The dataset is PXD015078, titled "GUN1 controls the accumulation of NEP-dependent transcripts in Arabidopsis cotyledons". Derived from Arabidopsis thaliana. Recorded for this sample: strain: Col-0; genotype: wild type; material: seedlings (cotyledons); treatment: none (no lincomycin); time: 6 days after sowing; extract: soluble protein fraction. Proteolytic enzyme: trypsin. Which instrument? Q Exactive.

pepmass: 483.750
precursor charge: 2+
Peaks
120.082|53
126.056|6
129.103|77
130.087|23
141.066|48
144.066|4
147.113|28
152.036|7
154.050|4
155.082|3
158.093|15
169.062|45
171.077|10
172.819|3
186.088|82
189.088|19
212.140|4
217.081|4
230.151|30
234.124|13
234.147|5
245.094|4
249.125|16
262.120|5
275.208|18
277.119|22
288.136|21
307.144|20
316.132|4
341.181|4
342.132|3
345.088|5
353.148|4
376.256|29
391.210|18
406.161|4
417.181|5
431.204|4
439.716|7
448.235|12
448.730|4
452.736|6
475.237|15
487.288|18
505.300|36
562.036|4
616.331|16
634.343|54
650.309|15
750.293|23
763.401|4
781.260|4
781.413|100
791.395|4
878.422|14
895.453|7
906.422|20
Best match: ANFEETKK [0.99]
Formula: C42H67N11O15; Intensity explained: 74%
Annotated peaks:
147.113 y1
275.208 y2
376.256 y3
505.300 y4
634.343 y5
781.413 y6
391.210 y6(2+)
895.453 y7
448.235 y7(2+)
186.088 b2
129.103 y1-18
130.087 y1-17
487.288 y4-18
616.331 y5-18
763.401 y6-18
878.422 y7-17
439.716 y7-17(2+)
169.062 b2-17
316.132 b3-17
158.093 a2
475.237 parent-17(2+)
212.140 int TK-18
230.151 int TK
234.124 int NF-28
249.125 int FE-28
262.120 int NF
277.119 int FE
406.161 int FEE
120.082 imm. F